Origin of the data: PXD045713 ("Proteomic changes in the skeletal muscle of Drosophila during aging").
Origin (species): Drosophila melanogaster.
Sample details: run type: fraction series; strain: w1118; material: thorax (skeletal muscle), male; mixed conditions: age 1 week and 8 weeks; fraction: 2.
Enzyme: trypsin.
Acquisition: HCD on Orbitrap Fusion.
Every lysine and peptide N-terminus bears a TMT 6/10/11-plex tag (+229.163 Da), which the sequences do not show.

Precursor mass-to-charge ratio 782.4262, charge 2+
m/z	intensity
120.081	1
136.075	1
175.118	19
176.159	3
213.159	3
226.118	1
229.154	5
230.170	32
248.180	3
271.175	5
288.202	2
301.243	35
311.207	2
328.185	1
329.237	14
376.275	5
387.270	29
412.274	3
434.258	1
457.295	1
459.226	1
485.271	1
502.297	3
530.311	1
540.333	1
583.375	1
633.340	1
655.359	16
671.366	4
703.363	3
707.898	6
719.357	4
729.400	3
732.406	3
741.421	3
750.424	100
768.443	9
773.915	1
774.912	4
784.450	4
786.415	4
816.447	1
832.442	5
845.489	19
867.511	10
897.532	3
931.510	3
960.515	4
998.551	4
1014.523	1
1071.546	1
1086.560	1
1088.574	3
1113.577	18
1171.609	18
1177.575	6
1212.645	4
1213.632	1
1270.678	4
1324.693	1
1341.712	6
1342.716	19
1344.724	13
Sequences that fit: {"VM(+15.99)QDLVMDVLR": "99%"}
PTMs: oxidation on M2
Formula: C64[13C]4H119N16[15N]O20S2
Calculated monoisotopic mass: 1562.8363 Da
Backbone bonds with an ion: 10 of 10
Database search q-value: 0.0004
From protein: Coatomer subunit beta (betaCOP, P45437)
Residues: 315-325
Neutral mass: 1562.838 Da
Interpreted peaks:
ion	m/z
y1+	175.118
y2+	288.202
y3+	387.270
y4+	502.297
y5+	633.340
y6+	732.406
y7+	845.489
y8+	960.515
y9+	1088.574
b1+	329.237
b4+	719.357
b5+	832.442
b6+	931.510
b8+	1177.575
y2-NH3+	271.175
y4-NH3+	485.271
y9-NH3+	1071.546
y10-CH4SO+	1171.609
b2-CH4SO+	412.274
b3-CH4SO+	540.333
b4-CH4SO+	655.359
b5-CH4SO+	768.443
b6-CH4SO+	867.511
b7-CH4SO+	998.551
b8-CH4SO+	1113.577
b9-CH4SO+	1212.645
a1+	301.243
precursor-CH4SO++	750.424
precursor-NH3++	773.915
DLV internal	328.185
DLVM internal	459.226
tag ion	230.170